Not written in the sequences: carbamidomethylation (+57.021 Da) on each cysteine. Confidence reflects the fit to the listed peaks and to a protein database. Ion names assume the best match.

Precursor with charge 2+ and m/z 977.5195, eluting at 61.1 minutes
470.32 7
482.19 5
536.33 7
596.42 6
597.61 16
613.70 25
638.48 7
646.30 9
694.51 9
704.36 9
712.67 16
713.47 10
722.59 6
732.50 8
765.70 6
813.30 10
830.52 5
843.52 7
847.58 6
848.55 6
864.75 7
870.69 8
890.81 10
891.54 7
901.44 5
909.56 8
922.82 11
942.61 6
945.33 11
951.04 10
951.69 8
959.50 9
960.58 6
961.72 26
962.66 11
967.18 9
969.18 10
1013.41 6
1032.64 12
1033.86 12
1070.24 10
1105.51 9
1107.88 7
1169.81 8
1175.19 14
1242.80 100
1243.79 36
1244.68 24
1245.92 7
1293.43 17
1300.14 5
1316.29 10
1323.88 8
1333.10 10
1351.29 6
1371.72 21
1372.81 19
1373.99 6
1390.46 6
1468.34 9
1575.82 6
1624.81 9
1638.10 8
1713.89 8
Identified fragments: y4 = 536.33, y6 = 732.50, y7 = 847.58, y8 = 961.72, y9 = 1032.64, y11 = 1242.80, y12 = 1371.72, b5 = 470.32, b7 = 712.67, b9 = 922.82, b11 = 1107.88, y7-NH3 = 830.52, b7-H2O = 694.51, b7 isotope = 713.47, y8 isotope = 962.66, y11 isotope = 1243.79, y12 isotope = 1372.81
Possible sequences: {"AAVDLLEPLANDPVDFVR": "fairly confident"}
PTMs: none
Elemental formula: C88H140N22O28
Error: +1.9 ppm
Explained intensity: 42%
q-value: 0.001
Protein: Proteasome 26S subunit, nonATPase, 1, putative (ACA1_128490, L8GVI7)
Residues: 669-686
Organism: Acanthamoeba castellanii
Observed mass: 1953.024 Da
Residues whose order the peaks leave open: A1-L5, P8-L9, P13-V14, D15-R18

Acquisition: Sample species: Acanthamoeba castellanii. Sample details: strain: ATCC 30010; material: extracellular vesicles from culture supernatant; medium: PYG medium (proteose peptone yeast extract glucose); extract: exosome-like vesicle protein, trypsin digest, desalted. The protein sample was treated with trypsin for digestion. How were the spectra acquired? On LTQ Orbitrap, using CID. MS2 resolution: low (0.5 m/z tolerance).